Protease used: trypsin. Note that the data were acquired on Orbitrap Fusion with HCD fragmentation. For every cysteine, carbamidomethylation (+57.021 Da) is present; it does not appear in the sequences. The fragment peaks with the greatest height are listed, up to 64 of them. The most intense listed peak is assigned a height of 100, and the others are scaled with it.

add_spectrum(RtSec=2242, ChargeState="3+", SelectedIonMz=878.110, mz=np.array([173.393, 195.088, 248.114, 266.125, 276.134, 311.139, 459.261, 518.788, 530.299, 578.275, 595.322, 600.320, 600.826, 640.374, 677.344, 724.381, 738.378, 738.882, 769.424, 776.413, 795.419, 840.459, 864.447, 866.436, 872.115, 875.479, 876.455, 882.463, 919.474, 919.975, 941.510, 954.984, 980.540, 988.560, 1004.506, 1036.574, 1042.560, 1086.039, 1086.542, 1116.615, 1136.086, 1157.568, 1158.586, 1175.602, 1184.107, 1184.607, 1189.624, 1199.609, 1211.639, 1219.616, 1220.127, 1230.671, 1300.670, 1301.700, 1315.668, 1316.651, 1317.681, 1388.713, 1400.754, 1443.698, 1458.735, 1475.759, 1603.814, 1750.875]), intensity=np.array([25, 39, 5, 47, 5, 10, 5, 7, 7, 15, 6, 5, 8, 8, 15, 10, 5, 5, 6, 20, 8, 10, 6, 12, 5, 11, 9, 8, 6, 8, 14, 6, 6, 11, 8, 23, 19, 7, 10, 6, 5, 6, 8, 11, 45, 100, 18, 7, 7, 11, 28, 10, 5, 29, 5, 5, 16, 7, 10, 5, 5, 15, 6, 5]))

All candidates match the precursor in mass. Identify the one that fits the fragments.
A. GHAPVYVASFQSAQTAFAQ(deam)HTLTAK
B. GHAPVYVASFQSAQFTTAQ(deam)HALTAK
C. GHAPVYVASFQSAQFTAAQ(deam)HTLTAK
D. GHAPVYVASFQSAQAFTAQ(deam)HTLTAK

The peptide is GHAPVYVASFQSAQFTTAQ(deam)HALTAK (B). Matched fragment ions of the b and y series: 22 for A, 27 for B, 24 for C and 22 for D.

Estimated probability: 0.98
Fragment ions:
195.088 b2
248.114 b3-H2O
266.125 b3
276.134 int(FQ)
459.261 int(PVYV)
530.299 int(PVYVA)
595.322 y11 2+
640.374 y6
724.381 b7
738.378 y14 2+
738.882 y14 2+ isotope
769.424 y7
795.419 b8
840.459 y8
864.447 b9-H2O
872.115 precursor-H2O 3+
882.463 b9
919.474 y17 2+
919.975 y17 2+ isotope
941.510 y9
954.984 y18 2+
1004.506 y19 2+
1042.560 y10
1086.039 y20 2+
1086.542 y20 2+ isotope
1157.568 b11
1175.602 y22-NH3 2+
1184.107 y22 2+
1184.607 y22 2+ isotope
1189.624 y11
1219.616 y23 2+
1220.127 y23 2+ isotope
1300.670 y12-NH3
1315.668 b13
1317.681 y12
1388.713 y13
1443.698 b14
1458.735 y14-NH3
1475.759 y14
1603.814 y15
1750.875 y16